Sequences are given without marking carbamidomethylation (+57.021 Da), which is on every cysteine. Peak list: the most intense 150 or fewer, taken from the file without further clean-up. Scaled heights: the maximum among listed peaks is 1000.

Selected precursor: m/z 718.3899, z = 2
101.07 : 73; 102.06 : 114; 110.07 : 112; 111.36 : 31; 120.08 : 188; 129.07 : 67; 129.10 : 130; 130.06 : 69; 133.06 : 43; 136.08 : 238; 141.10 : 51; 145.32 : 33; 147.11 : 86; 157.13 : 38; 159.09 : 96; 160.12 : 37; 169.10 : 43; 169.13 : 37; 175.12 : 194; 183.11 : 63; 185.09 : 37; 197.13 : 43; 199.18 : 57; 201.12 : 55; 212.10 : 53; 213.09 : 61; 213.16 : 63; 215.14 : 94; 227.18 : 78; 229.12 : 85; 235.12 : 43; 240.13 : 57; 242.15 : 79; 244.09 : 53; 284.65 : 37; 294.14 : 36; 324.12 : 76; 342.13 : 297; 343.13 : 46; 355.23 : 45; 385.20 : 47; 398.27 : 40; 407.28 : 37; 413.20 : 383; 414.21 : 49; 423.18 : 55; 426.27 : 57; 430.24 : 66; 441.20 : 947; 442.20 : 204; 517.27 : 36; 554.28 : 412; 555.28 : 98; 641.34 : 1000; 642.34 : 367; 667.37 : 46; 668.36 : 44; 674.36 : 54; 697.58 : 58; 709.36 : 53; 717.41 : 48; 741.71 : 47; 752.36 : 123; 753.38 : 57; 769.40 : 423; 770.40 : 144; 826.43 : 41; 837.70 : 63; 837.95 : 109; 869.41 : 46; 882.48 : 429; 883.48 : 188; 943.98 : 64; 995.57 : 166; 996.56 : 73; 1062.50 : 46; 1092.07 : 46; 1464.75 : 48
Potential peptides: {"(pyro)-QTEVLLQPNPSAR": "90%"}
Modified residues: cyclisation to pyroglutamate on the N-terminus
Molecular formula: C62H102N18O21
Calculated mass: 1434.7467 Da
Explained intensity: 70%
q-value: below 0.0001
Labelled peaks: 175.12 is y1, 430.24 is y4, 641.34 is y6, 769.40 is y7, 385.20 is y7(2+), 882.48 is y8, 995.57 is y9, 213.09 is b2, 342.13 is b3, 441.20 is b4, 554.28 is b5, 667.37 is b6, 752.36 is y7-NH3, 324.12 is b3-H2O, 423.18 is b4-H2O, 185.09 is a2, 413.20 is a4, 199.18 is int(LL-CO), 201.12 is int(EV-CO), 212.10 is int(PN), 213.16 is int(VL), 227.18 is int(LL), 229.12 is int(EV), 242.15 is int(LQ), 355.23 is int(LLQ), 101.07 is imm Q, 102.06 is imm E, 343.13 is b3 M+1, 414.21 is a4 M+1, 442.20 is b4 M+1, 555.28 is b5 M+1, 642.34 is y6 M+1, 770.40 is y7 M+1, 883.48 is y8 M+1

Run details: Material from Mus musculus was analysed. Proteolysis: trypsin. The fragmentation method was HCD, and the measurements were made on Q Exactive.